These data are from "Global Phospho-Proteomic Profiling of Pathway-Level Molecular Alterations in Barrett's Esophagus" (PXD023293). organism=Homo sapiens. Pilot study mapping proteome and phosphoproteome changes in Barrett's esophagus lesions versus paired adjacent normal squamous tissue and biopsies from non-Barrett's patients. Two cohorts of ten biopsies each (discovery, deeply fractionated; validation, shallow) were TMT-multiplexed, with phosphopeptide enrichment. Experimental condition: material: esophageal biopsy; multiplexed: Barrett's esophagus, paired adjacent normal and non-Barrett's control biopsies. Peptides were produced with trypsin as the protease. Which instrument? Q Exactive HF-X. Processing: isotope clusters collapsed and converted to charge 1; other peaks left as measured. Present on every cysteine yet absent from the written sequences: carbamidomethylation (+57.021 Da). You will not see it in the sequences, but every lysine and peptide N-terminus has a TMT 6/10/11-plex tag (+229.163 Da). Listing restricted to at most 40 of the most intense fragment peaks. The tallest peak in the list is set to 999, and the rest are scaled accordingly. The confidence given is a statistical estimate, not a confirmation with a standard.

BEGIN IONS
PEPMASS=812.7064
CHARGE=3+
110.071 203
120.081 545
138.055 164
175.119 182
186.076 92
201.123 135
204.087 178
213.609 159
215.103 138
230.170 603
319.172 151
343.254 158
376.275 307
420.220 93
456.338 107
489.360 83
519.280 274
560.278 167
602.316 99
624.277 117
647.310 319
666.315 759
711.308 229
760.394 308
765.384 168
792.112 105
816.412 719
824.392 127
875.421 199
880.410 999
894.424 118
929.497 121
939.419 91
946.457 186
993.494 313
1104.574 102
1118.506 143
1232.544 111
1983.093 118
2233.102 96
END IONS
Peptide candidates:
- TMGM[Oxidation]VDIFNGDADLSGM[Oxidation]TGSR, good, 95%
Modifications: oxidation on M4 and oxidation on M17; Molecular formula: C96[13C]4H163N26[15N]O37S3; Error: +0.2 ppm; Intensity explained: 79%; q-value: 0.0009; Source protein: Serpin B3 (SERPINB3, P29508); Species: Homo sapiens; Neutral mass: 2435.097 Da
Matched peaks: {"120.081": "immonium F", "175.119": "y1", "201.123": "int LS", "215.103": "int VD", "230.170": "cleaved tag", "319.172": "y3", "420.220": "y4", "519.280": "b3", "560.278": "y6-CH4SO", "602.316": "b4-CH4SO", "624.277": "y6", "647.310": "y7-CH4SO", "666.315": "b4", "711.308": "y7", "760.394": "y8-CH4SO", "765.384": "b5", "816.412": "b6-CH4SO", "824.392": "y8", "875.421": "y9-CH4SO", "880.410": "b6", "929.497": "b7-CH4SO", "939.419": "y9", "946.457": "y10-CH4SO", "993.494": "b7", "1118.506": "y12-CH4SO", "1232.544": "y13-CH4SO"}